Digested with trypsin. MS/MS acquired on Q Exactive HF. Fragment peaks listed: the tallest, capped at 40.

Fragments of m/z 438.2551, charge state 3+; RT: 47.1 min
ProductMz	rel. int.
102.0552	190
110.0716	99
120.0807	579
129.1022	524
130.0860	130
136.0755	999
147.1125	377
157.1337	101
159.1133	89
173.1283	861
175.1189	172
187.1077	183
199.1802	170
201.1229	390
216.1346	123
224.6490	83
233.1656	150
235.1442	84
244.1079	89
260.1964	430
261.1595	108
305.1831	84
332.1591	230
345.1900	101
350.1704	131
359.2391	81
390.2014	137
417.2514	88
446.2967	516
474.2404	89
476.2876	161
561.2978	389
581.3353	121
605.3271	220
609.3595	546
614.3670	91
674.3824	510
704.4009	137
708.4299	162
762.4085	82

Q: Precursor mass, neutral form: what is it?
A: The m/z less the proton mass (1.00728), all multiplied by 3, is 1311.743 Da.

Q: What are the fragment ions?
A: 147.1125 -> y1 +K, 260.1964 -> y2 +L, 446.2967 -> y4 +SV, 609.3595 -> y5 +Y, 305.1831 -> y5++, 708.4299 -> y6 +V, 216.1346 -> b2 +SK, 476.2876 -> b4 +FL, 605.3271 -> b5 +E, 704.4009 -> b6 +V, 129.1022 -> y1-H2O, 130.0860 -> y1-NH3, 345.1900 -> b3-H2O, 159.1133 -> SV-CO internal, 187.1077 -> SV internal, 233.1656 -> FL-CO internal, 261.1595 -> FL internal, 332.1591 -> VYS-H2O internal, 350.1704 -> VYS internal, 390.2014 -> FLE internal, 102.0552 -> E immonium, 120.0807 -> F immonium, 136.0755 -> Y immonium

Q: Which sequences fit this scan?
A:
* SKFLEVYSVLK (confidence 0.99)

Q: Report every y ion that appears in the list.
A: y1, y2, y4, y5 and y6.

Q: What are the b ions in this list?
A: b2, b4, b5 and b6.

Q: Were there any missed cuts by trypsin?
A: Missed cleavage count: 1; located after K2.

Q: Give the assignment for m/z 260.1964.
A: Assignment for m/z 260.1964: y2, i.e. the last 2 residues (LK), charge 1+.